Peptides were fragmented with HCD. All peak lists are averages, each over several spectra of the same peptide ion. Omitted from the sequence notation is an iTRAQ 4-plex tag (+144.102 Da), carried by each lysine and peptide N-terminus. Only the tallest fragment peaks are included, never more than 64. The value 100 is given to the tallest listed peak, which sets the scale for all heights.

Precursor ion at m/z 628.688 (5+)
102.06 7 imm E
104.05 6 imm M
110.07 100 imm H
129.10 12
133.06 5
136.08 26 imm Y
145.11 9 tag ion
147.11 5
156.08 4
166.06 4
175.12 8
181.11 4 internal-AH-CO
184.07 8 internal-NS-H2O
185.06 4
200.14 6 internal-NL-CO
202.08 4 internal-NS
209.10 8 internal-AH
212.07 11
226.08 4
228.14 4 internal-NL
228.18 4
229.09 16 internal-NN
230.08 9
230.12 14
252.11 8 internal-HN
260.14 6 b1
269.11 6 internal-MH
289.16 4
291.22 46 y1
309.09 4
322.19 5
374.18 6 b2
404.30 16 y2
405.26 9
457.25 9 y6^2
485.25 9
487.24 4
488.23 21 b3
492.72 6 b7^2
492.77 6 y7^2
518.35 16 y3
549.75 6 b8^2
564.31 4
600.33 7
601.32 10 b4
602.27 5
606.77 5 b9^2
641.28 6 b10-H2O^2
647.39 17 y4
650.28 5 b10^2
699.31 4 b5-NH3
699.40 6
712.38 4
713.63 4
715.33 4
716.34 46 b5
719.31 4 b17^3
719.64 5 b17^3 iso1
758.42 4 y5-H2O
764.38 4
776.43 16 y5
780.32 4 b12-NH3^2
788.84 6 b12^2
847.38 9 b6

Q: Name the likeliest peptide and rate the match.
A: DNNLDMHNNSYNHNNVDAHEENLK, 99%

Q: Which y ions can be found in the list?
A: y1, y2, y3, y4, y5, y6 and y7.

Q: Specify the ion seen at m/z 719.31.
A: m/z 719.31: b17^3, the first 17 residues (DNNLDMHNNSYNHNNVD), charge 3+.